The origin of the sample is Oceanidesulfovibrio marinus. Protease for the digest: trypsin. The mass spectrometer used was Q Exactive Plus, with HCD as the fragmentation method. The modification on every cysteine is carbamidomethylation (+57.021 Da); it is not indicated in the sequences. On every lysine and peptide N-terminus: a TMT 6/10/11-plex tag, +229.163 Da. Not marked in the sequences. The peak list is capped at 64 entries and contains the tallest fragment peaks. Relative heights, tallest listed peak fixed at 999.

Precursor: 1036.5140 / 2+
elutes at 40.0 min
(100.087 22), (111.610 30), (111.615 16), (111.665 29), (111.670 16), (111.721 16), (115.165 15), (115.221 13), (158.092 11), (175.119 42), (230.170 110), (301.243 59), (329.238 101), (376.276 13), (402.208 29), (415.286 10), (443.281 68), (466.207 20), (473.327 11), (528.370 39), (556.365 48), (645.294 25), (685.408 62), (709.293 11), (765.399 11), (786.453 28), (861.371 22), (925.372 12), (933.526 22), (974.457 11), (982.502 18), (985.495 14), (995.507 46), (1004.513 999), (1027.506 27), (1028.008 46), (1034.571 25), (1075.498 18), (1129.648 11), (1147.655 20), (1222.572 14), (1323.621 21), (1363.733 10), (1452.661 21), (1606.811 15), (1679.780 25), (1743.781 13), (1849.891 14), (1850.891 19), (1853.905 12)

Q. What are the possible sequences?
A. VNIETFTISENESGM(+15.99)R
Certainty: 99%

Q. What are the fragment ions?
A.
* 175.119 = y1
* 466.207 = y4
* 709.293 = y6
* 925.372 = y8
* 1743.781 = y15
* 329.238 = b1
* 443.281 = b2
* 556.365 = b3
* 685.408 = b4
* 786.453 = b5
* 933.526 = b6
* 1034.571 = b7
* 1147.655 = b8
* 1363.733 = b10
* 1606.811 = b12
* 158.092 = y1-NH3
* 402.208 = y4-CH4SO
* 645.294 = y6-CH4SO
* 861.371 = y8-CH4SO
* 974.457 = y9-CH4SO
* 1075.498 = y10-CH4SO
* 1222.572 = y11-CH4SO
* 1323.621 = y12-CH4SO
* 1452.661 = y13-CH4SO
* 1679.780 = y15-CH4SO
* 1129.648 = b8-H2O
* 301.243 = a1
* 415.286 = a2
* 528.370 = a3
* 1004.513 = prec-CH4SO^2+
* 1027.506 = prec-H2O^2+
* 230.170 = tag ion
* 1028.008 = prec-H2O^2+ M+1

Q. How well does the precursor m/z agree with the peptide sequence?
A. m/z calculated: 1036.5120. Resulting error: +1.9 ppm.